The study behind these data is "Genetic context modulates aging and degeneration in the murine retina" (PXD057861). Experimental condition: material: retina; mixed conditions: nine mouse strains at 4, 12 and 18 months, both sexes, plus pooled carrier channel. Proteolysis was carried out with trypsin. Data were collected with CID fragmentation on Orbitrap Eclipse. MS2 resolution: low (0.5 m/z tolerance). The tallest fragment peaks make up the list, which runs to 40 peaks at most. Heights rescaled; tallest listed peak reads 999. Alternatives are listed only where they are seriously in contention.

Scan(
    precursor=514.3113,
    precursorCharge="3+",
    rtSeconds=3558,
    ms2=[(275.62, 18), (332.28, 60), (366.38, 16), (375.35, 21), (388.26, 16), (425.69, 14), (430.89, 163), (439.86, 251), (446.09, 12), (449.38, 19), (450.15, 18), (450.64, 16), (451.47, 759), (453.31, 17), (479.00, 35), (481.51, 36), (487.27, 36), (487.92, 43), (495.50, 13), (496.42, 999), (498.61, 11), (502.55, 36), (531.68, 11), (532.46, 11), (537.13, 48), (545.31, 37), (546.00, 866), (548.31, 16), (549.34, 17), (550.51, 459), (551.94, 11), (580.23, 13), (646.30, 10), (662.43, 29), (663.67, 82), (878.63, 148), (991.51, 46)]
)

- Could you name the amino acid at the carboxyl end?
  Lysine, K.

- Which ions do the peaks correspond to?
  451.47 = y1 +K(+304.21); 550.51 = y2 +V; 663.67 = y3 +L; 662.43 = b4; 375.35 = b5(2+) +S; 878.63 = b6 +E; 439.86 = b6(2+); 991.51 = b7 +L; 496.42 = b7(2+); 546.00 = b8(2+) +V; 430.89 = b6-H2O(2+); 487.27 = b7-H2O(2+); 537.13 = b8-H2O(2+)

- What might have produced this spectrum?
    (+304.21)-SGVNSELVK(+304.21) [near certain]